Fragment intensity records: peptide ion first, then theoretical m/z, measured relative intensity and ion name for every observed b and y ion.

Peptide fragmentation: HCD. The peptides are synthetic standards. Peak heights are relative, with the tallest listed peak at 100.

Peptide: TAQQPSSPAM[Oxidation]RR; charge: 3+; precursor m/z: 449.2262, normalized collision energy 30
moz=173.092 intensity=19.45 annotation=b_2
moz=175.119 intensity=8.33 annotation=y_1
moz=367.192 intensity=6.34 annotation=y_6++
moz=459.235 intensity=100.00 annotation=y_8++
moz=523.264 intensity=35.13 annotation=y_9++
moz=587.293 intensity=51.76 annotation=y_10++
moz=622.812 intensity=11.18 annotation=y_11++

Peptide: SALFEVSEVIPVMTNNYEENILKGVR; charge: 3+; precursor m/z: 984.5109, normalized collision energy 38
moz=159.076 intensity=41.97 annotation=b_2
moz=175.119 intensity=66.60 annotation=y_1
moz=272.160 intensity=100.00 annotation=b_3
moz=331.209 intensity=71.39 annotation=y_3
moz=419.229 intensity=18.70 annotation=b_4
moz=459.304 intensity=39.99 annotation=y_4
moz=548.271 intensity=21.51 annotation=b_5
moz=572.388 intensity=45.80 annotation=y_5
moz=775.402 intensity=15.20 annotation=y_13++
moz=799.515 intensity=33.79 annotation=y_7
moz=840.922 intensity=12.08 annotation=y_14++
moz=928.557 intensity=38.50 annotation=y_8
moz=938.983 intensity=33.28 annotation=y_16++
moz=1057.600 intensity=60.21 annotation=y_9
moz=1220.663 intensity=33.06 annotation=y_10
moz=1334.706 intensity=30.15 annotation=y_11
moz=1448.749 intensity=32.01 annotation=y_12
moz=1549.797 intensity=44.68 annotation=y_13
moz=1680.837 intensity=32.10 annotation=y_14
moz=1876.959 intensity=52.05 annotation=y_16

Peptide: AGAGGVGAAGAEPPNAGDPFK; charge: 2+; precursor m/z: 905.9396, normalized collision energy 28
moz=147.113 intensity=1.70 annotation=y_1
moz=314.146 intensity=11.50 annotation=b_5
moz=391.234 intensity=17.27 annotation=y_3
moz=413.214 intensity=22.58 annotation=b_6
moz=470.236 intensity=5.77 annotation=b_7
moz=506.261 intensity=3.03 annotation=y_4
moz=541.273 intensity=14.77 annotation=b_8
moz=563.282 intensity=6.99 annotation=y_5
moz=612.310 intensity=13.53 annotation=b_9
moz=634.320 intensity=4.05 annotation=y_6
moz=669.331 intensity=5.03 annotation=b_10
moz=740.369 intensity=6.50 annotation=b_11
moz=749.370 intensity=2.73 annotation=y_16++
moz=777.881 intensity=2.92 annotation=y_17++
moz=845.415 intensity=6.74 annotation=y_8
moz=869.411 intensity=23.78 annotation=b_12
moz=870.421 intensity=4.72 annotation=y_20++
moz=942.468 intensity=100.00 annotation=y_9
moz=1071.510 intensity=16.33 annotation=y_10
moz=1142.548 intensity=10.98 annotation=y_11
moz=1199.569 intensity=47.27 annotation=y_12
moz=1270.606 intensity=34.23 annotation=y_13
moz=1341.643 intensity=11.87 annotation=y_14
moz=1398.665 intensity=39.11 annotation=y_15
moz=1420.645 intensity=3.02 annotation=b_18

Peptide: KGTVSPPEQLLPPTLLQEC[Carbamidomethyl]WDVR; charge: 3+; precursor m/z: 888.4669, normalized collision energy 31
moz=175.119 intensity=6.71 annotation=y_1
moz=186.124 intensity=1.34 annotation=b_2
moz=274.187 intensity=24.30 annotation=y_2
moz=334.192 intensity=1.83 annotation=b_7++
moz=386.240 intensity=2.71 annotation=b_4
moz=389.214 intensity=3.10 annotation=y_3
moz=398.714 intensity=3.60 annotation=b_8++
moz=462.743 intensity=9.51 annotation=b_9++
moz=473.272 intensity=6.79 annotation=b_5
moz=519.285 intensity=6.73 annotation=b_10++
moz=570.325 intensity=3.04 annotation=b_6
moz=708.851 intensity=4.90 annotation=y_11++
moz=735.324 intensity=6.19 annotation=y_5
moz=757.377 intensity=100.00 annotation=y_12++
moz=796.420 intensity=4.86 annotation=b_8
moz=864.367 intensity=8.68 annotation=y_6
moz=924.479 intensity=22.24 annotation=b_9
moz=992.425 intensity=10.45 annotation=y_7
moz=1037.563 intensity=20.91 annotation=b_10
moz=1105.510 intensity=8.51 annotation=y_8
moz=1150.647 intensity=40.26 annotation=b_11
moz=1218.594 intensity=4.66 annotation=y_9
moz=1319.641 intensity=3.19 annotation=y_10
moz=1416.694 intensity=9.99 annotation=y_11
moz=1513.747 intensity=33.40 annotation=y_12

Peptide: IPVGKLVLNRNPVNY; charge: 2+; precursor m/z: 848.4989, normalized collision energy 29
moz=182.081 intensity=2.83 annotation=y_1
moz=211.144 intensity=39.89 annotation=b_2
moz=296.124 intensity=18.20 annotation=y_2
moz=310.213 intensity=17.27 annotation=b_3
moz=367.234 intensity=10.21 annotation=b_4
moz=492.245 intensity=26.10 annotation=y_4
moz=495.329 intensity=49.34 annotation=b_5
moz=545.858 intensity=1.89 annotation=b_10++
moz=602.880 intensity=17.20 annotation=b_11++
moz=606.288 intensity=6.11 annotation=y_5
moz=608.413 intensity=29.74 annotation=b_6
moz=651.406 intensity=20.47 annotation=b_12++
moz=665.385 intensity=6.97 annotation=y_11++
moz=693.896 intensity=21.30 annotation=y_12++
moz=700.940 intensity=77.05 annotation=b_13++
moz=707.481 intensity=28.44 annotation=b_7
moz=743.430 intensity=8.23 annotation=y_13++
moz=757.962 intensity=62.45 annotation=b_14++
moz=762.389 intensity=12.95 annotation=y_6
moz=791.957 intensity=100.00 annotation=y_14++
moz=820.565 intensity=9.54 annotation=b_8
moz=876.432 intensity=31.54 annotation=y_7
moz=934.608 intensity=3.78 annotation=b_9
moz=989.516 intensity=51.76 annotation=y_8
moz=1088.585 intensity=51.71 annotation=y_9
moz=1090.709 intensity=5.92 annotation=b_10
moz=1201.669 intensity=58.79 annotation=y_10
moz=1204.752 intensity=19.58 annotation=b_11
moz=1329.764 intensity=7.18 annotation=y_11
moz=1386.785 intensity=29.76 annotation=y_12
moz=1400.874 intensity=5.53 annotation=b_13
moz=1485.854 intensity=19.07 annotation=y_13
moz=1582.906 intensity=3.19 annotation=y_14

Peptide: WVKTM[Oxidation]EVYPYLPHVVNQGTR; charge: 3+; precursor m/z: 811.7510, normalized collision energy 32
moz=175.119 intensity=6.68 annotation=y_1
moz=286.155 intensity=8.01 annotation=b_2
moz=455.746 intensity=13.55 annotation=y_8++
moz=504.273 intensity=65.62 annotation=y_9++
moz=560.815 intensity=9.68 annotation=y_10++
moz=575.290 intensity=10.73 annotation=y_5
moz=575.784 intensity=5.29 annotation=b_9++
moz=674.358 intensity=29.93 annotation=y_6
moz=690.873 intensity=17.43 annotation=y_12++
moz=772.404 intensity=18.19 annotation=y_13++
moz=773.426 intensity=32.40 annotation=y_7
moz=791.376 intensity=4.58 annotation=b_6
moz=886.460 intensity=6.63 annotation=y_15++
moz=890.444 intensity=5.49 annotation=b_7
moz=910.485 intensity=18.12 annotation=y_8
moz=959.978 intensity=5.12 annotation=y_16++
moz=1007.538 intensity=100.00 annotation=y_9
moz=1010.501 intensity=7.51 annotation=y_17++
moz=1053.507 intensity=12.59 annotation=b_8
moz=1120.622 intensity=8.56 annotation=y_10
moz=1313.623 intensity=7.93 annotation=b_10
moz=1380.738 intensity=28.17 annotation=y_12
moz=1426.708 intensity=6.40 annotation=b_11
moz=1543.802 intensity=6.54 annotation=y_13